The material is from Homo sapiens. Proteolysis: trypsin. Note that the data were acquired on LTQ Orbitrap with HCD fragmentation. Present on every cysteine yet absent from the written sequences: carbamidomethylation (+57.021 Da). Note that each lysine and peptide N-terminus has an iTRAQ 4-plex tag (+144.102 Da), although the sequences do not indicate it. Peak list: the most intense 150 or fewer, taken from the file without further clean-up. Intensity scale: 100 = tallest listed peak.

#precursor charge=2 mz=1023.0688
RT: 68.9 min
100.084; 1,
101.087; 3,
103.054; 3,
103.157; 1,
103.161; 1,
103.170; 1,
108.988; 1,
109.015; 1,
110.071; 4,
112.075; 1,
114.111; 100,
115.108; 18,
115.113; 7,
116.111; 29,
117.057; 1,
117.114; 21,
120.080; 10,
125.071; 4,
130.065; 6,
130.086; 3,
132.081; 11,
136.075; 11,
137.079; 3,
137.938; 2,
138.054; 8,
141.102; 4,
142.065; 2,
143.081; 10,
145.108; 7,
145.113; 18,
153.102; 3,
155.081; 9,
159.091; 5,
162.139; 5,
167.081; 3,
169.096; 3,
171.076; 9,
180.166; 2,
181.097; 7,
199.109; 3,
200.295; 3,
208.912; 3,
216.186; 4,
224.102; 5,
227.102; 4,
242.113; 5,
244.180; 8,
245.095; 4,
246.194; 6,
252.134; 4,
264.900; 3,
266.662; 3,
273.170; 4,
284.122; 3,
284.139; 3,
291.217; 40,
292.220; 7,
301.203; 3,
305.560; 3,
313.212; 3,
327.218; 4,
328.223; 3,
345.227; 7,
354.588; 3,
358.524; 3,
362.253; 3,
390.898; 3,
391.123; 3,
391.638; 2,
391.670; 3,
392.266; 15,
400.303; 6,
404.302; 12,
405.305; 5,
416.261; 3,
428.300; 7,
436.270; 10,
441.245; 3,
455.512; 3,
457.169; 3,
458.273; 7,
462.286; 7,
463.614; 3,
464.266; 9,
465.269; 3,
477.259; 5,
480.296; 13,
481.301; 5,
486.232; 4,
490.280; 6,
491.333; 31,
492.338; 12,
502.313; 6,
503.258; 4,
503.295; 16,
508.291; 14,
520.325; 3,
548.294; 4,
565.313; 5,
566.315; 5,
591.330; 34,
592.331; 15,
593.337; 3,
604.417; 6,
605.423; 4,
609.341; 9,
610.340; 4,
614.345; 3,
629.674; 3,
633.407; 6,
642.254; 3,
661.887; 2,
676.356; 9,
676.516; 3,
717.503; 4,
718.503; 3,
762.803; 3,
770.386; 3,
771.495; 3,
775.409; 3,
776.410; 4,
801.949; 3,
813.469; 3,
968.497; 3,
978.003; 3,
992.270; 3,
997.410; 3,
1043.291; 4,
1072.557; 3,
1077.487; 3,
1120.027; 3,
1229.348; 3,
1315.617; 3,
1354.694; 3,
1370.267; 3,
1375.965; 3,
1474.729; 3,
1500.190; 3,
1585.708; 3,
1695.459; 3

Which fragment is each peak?
tag reporter = 114.111 | y(1) = 291.217 | b(4)-H2O = 591.330 | y(3) = 491.333 | tag reporter = 116.111 | tag reporter = 117.114 | tag reporter = 115.108 | b(4)-H2O isotope = 592.331 | b(3) = 508.291 | a(3) = 480.296 | y(3) isotope = 492.338 | y(2) = 404.302 | Imm-Y = 136.075 | b(4) = 609.341 | b(1) = 244.180 | b(2) = 345.227 | tag reporter = 115.113 | y(1) isotope = 292.220 | b(3)-H2O = 490.280 | y(4) = 604.417 | a(3) isotope = 481.301 | int. PGS-H2O = 224.102 | int. PGS = 242.113 | y(2) isotope = 405.305 | a(1) = 216.186 | b(2)-H2O = 327.218 | b(4) isotope = 610.340 | y(5) = 717.503 | y(4) isotope = 605.423 | b(4)-H2O 2nd isotope = 593.337 | y(5) isotope = 718.503

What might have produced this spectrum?
VTYTPM[Oxidation]APGSYLISIK (almost certain)